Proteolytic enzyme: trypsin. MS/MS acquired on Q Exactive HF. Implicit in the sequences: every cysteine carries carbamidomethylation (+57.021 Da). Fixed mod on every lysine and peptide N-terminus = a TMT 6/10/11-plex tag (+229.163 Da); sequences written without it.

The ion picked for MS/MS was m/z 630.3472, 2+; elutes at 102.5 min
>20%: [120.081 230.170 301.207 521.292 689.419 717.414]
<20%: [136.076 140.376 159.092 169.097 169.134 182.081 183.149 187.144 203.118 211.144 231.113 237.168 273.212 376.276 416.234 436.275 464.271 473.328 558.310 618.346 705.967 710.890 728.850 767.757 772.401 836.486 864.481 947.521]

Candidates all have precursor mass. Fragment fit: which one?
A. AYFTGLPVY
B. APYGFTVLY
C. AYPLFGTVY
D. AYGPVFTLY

Pick D, AYGPVFTLY. Matched b and y ions: 3 for A, 3 for B, 3 for C and 7 for D.

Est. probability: 99%
Peak labels: imm. F (120.081) | imm. Y (136.076) | y1 (182.081) | cleaved tag (230.170) | a1 (273.212) | b1 (301.207) | a2 (436.275) | b2 (464.271) | b3 (521.292) | b4 (618.346) | a5 (689.419) | b5 (717.414) | a6 (836.486) | b6 (864.481) | b7-H2O (947.521)